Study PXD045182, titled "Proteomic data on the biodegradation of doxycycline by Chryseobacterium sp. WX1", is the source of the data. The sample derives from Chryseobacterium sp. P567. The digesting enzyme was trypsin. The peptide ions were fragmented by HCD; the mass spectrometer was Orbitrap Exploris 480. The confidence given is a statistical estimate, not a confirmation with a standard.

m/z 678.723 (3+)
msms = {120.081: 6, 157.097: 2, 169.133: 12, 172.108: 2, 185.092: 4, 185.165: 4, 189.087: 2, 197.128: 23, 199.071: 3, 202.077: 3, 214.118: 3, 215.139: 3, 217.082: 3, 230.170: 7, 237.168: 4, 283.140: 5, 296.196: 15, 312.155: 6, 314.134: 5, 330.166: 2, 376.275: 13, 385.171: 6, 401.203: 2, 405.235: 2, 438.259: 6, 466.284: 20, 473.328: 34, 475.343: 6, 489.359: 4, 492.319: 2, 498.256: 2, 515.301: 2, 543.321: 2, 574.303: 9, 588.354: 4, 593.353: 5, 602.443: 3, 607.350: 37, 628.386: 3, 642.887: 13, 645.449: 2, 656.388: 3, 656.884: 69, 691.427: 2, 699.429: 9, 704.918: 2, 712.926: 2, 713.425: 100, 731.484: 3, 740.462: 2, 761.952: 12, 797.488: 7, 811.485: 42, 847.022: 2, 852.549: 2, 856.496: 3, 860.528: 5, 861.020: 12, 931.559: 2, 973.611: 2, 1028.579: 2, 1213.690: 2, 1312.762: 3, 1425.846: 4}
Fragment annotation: {"376.275": "y_1 +K(tmt)", "475.343": "y_2 +V", "645.449": "y_4 +GI", "515.301": "b_3 +(tmt)-VGE", "628.386": "b_4 +I", "856.496": "b_6 +LD", "1028.579": "b_8 +TA", "230.170": "whole tag"}
Top candidate: (tmt)-VGEILDTAVDM(ox)GIVK(tmt) (high)
Formula: C84[13C]8H158N18[15N]2O28S; Matched intensity: 6%; Bond coverage: 7 of 14; Protein: Protein RecA (recA, A0A1Z3W4L6); Position in protein: 274-288; Neutral mass: 2033.147 Da